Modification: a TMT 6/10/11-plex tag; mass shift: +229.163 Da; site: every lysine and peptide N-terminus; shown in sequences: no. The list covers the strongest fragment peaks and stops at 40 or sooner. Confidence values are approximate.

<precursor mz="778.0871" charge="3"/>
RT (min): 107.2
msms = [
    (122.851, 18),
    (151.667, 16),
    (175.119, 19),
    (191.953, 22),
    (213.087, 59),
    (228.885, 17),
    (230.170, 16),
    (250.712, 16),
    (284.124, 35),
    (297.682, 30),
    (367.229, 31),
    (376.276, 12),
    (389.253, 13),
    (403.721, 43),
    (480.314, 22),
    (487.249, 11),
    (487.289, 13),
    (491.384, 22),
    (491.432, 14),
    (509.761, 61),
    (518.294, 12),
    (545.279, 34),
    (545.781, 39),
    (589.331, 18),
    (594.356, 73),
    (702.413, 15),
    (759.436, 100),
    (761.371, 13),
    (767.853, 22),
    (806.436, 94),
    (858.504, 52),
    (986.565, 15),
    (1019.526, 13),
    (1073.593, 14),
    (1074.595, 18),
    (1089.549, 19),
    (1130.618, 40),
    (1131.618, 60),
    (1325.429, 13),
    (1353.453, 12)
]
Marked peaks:
175.12: y1
389.25: y3
518.29: y4
589.33: y5
702.41: y6
759.44: y7
858.50: y8
986.57: y9
1073.59: y10
1130.62: y11
367.23: b1
480.31: b2
594.36: b3
297.68: b3^2
806.44: b5
403.72: b5^2
509.76: b7^2
1089.55: b8
545.28: b8^2
213.09: int. PD
284.12: int. PDA
230.17: cleaved tag
545.78: b8^2 iso1
1074.60: y10 iso1
Proposed sequence: HINPDPDALGSQVGLAETIR (confident, 99%)
Mods: only the fixed ones; Calculated mass: 2331.2386 Da; Error: +0.4 ppm; Bond coverage: 16 of 19; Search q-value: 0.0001; Neutral mass: 2331.239 Da; Order not shown by the fragments: P4-D5, P6-D7, T18-I19

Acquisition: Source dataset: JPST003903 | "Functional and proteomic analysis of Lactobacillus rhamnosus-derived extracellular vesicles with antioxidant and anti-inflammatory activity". The sample was sourced from Lacticaseibacillus rhamnosus. The sample: strain: BS-Pro-8 (KCTC 15876BP); material: bacterial vesicles (extracellular vesicles and cell-derived vesicles, pooled); method: TMT 6-plex, nano-LC C18, Orbitrap Exploris 480; tmt channels: extracellular vesicles and cell-derived vesicles. The sample was digested using trypsin. Ion dissociation was performed by HCD.